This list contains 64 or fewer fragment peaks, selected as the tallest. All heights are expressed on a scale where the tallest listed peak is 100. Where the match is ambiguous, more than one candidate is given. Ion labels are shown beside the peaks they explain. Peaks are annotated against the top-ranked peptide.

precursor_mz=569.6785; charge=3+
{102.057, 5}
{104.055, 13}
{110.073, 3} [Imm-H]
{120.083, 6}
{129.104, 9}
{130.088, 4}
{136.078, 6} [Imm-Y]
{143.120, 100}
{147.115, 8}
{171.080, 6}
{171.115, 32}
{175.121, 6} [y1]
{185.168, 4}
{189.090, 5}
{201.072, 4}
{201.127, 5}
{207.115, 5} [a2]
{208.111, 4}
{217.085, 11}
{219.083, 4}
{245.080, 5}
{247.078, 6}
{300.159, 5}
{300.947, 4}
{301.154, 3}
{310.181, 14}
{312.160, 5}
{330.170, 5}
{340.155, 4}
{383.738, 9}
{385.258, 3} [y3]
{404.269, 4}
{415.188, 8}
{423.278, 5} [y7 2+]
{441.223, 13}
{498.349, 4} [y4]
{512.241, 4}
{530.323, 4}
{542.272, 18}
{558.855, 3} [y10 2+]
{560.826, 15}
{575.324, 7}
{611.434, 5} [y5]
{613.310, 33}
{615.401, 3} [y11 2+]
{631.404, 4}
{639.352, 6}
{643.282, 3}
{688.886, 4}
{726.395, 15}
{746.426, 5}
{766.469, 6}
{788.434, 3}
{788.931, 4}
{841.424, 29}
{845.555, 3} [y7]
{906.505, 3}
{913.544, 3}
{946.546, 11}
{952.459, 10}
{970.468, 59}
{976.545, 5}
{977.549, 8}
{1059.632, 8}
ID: AYDKLGITPHIIPIR (90%)
Modified residues: none | Calculated monoisotopic mass: 1705.9879 Da | Intensity explained: 8% | Cleavages seen: 7 of 14 | Protein's organism: Brochothrix thermosphacta | Measured neutral mass: 1706.014 Da | Stretches of unproven order: A1-K4, G6-T8, P9-H10, P13-I14

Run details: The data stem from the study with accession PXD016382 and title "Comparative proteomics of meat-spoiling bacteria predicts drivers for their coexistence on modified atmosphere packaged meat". Sample conditions: material: bacterial cells; medium: meat simulation medium; time: exponential growth phase. Enzymatic digestion was performed using trypsin. Fragmentation: HCD; instrument: Q Exactive HF-X.